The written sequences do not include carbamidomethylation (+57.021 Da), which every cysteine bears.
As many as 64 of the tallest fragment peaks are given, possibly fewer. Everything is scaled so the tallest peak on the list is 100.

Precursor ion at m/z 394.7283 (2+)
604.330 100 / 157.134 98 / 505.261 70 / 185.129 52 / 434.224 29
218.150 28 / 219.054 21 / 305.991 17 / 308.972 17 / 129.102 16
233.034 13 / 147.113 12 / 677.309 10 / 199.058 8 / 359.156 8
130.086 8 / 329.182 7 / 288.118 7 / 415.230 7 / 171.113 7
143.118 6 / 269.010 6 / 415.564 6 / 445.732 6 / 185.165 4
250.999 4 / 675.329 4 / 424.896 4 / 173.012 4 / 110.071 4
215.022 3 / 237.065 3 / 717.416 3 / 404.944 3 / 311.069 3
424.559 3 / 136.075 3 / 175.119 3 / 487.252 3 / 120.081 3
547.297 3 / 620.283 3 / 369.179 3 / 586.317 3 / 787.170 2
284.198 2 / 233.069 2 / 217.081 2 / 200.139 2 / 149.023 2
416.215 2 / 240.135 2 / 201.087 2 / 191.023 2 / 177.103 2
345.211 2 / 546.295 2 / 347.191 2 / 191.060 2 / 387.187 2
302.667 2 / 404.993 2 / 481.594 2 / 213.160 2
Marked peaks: 147.11 y1, 218.15 y2, 347.19 y3, 434.22 y4, 505.26 y5, 604.33 y6, 302.67 y6++, 717.42 y7, 185.13 b2, 284.20 b3, 129.10 y1-H2O, 130.09 y1-NH3, 200.14 y2-H2O, 329.18 y3-H2O, 416.22 y4-H2O, 487.25 y5-H2O, 586.32 y6-H2O, 157.13 a2, 143.12 internal VA-CO, 171.11 internal VA, 185.17 internal LV-CO, 201.09 internal EA, 213.16 internal LV, 217.08 internal SE, 288.12 internal ASE, 359.16 internal ASEA, 387.19 internal VASE
Call: ALVASEAK [99%]
PTMs: none | Calculated mass: 787.4440 Da | Explained intensity: 72% | Cleavages seen: 7 of 7 | Protein: ARF GTPase-activating protein GIT2 (GIT2, Q14161) | Protein's organism: Homo sapiens | Precursor neutral mass: 787.442 Da | Residues the ladder does not order: none

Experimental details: Source species: Homo sapiens. The fragments were produced by HCD.